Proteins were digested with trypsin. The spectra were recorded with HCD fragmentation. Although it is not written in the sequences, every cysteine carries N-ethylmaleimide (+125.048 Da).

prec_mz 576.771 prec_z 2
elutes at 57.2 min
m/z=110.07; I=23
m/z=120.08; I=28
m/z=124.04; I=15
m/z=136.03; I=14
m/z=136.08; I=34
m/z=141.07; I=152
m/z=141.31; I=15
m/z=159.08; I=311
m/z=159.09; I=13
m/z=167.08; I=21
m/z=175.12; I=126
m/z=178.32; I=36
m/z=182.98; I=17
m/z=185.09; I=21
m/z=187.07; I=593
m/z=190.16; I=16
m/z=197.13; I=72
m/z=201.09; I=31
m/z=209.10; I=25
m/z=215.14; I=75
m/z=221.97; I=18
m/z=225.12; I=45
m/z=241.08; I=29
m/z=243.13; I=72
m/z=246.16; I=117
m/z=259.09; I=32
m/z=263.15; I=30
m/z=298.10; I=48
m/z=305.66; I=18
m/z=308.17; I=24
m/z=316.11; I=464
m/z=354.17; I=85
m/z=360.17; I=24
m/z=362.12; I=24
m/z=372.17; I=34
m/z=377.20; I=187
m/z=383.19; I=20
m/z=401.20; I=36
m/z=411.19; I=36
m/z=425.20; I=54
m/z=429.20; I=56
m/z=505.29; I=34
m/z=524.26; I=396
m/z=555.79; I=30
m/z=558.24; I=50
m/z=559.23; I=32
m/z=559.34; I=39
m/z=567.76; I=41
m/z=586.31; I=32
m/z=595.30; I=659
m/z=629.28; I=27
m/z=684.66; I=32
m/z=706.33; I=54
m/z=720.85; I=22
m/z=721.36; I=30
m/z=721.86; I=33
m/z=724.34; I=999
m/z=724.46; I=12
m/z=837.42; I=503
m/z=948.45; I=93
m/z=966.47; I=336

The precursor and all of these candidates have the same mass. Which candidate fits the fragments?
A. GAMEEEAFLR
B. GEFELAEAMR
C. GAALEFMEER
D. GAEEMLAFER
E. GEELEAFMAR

GEELEAFMAR, choice E.

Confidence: 0.99
Fragment assignments: 175.12 [y1]; 246.16 [y2]; 377.20 [y3]; 524.26 [y4]; 595.30 [y5]; 724.34 [y6]; 837.42 [y7]; 966.47 [y8]; 187.07 [b2]; 316.11 [b3]; 429.20 [b4]; 558.24 [b5]; 629.28 [b6]; 360.17 [y3-NH3]; 706.33 [y6-H2O]; 354.17 [y6-NH3²⁺]; 948.45 [y8-H2O]; 298.10 [b3-H2O]; 411.19 [b4-H2O]; 159.08 [a2]; 401.20 [a4]; 567.76 [precursor-H2O²⁺]; 201.09 [int EA]; 215.14 [int EL-CO]; 225.12 [int EL-H2O]; 241.08 [int EE-H2O]; 243.13 [int EL]; 259.09 [int EE]; 372.17 [int EEL]; 120.08 [imm(F)]